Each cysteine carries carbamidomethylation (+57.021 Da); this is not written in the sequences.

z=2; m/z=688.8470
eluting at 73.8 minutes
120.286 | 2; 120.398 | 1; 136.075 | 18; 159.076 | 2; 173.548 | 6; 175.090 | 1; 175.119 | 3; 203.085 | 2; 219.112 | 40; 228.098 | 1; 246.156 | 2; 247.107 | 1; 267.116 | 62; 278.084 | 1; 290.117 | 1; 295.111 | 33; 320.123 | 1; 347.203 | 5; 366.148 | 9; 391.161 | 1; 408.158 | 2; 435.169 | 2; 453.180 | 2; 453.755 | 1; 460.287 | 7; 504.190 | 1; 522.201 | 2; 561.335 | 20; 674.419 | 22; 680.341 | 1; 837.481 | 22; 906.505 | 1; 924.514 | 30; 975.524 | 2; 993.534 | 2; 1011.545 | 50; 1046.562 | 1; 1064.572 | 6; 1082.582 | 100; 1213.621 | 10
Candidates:
* YMASSYLTLTAR, probability 0.99
Precursor error: -0.8 ppm; Share of listed intensity explained: 87%; Neutral mass: 1375.679 Da
Fragment matches: imm(Y) 136.075; internal AS 159.076; internal MA-CO 175.090; y1 175.119; internal MA 203.085; y2 246.156; a2 267.116; internal MAS 290.117; b2 295.111; y3 347.203; b3 366.148; b4-H2O 435.169; b4 453.180; y8-H2O 2+ 453.755; y4 460.287; b5-H2O 522.201; y5 561.335; y6 674.419; y7 837.481; y8-H2O 906.505; y8 924.514; y9-H2O 993.534; y9 1011.545; y10-H2O 1064.572; y10 1082.582; y11 1213.621

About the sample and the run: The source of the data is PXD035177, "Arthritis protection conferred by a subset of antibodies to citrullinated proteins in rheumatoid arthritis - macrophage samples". Species of origin: Mus musculus. Sample conditions: material: macrophage protein extract; treatment: LPS stimulation overnight; dose: 500 ng/ml LPS; extract: immunoprecipitation with biotinylated monoclonal antibody. Proteolysis was carried out with trypsin. The instrument in this experiment was Orbitrap Fusion Lumos; ions were fragmented by HCD.